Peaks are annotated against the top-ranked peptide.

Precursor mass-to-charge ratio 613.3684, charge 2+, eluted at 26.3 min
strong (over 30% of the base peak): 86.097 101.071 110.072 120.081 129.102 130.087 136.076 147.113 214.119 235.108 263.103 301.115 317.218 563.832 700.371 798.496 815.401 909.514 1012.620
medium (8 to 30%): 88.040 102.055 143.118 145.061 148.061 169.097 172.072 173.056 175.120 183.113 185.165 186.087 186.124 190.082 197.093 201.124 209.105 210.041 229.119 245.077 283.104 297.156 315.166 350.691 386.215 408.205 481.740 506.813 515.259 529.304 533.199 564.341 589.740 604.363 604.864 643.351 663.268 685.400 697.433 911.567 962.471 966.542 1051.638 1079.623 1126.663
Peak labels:
- y1 +K, 147.113
- y3 +GL, 317.218
- y5 +PD, 529.304
- y6 +R, 685.400
- y7 +I, 798.496
- y8 +L, 911.567
- y9 +T, 1012.620
- y9²⁺, 506.813
- y10 +N, 1126.663
- y10²⁺, 563.832
- b2 +VN, 214.119
- b3 +T, 315.166
- b6 +LIR, 697.433
- b8 +PD, 909.514
- b9 +G, 966.542
- b10 +L, 1079.623
- y1-H2O, 129.102
- y1-NH3, 130.087
- b2-NH3, 197.093
- b3-H2O, 297.156
- a2, 186.124
- prec-H2O²⁺, 604.363
- prec-NH3²⁺, 604.864
- L/I immonium, 86.097
- D immonium, 88.040
Proposed peptide: VNTLIRPDGLK, very strong
Mods: none
Explained intensity: 44%
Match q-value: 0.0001
Protein: Ribosomal protein RPL23A (TGGT1_238010, S7W653)
Protein positions: 135-145
Residues the ladder does not order: P7-D8

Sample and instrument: The sample was sourced from Toxoplasma gondii GT1. Recorded for this sample: material: tachyzoites. Enzymatic digestion was performed using trypsin. Mass spectrometer: Q Exactive.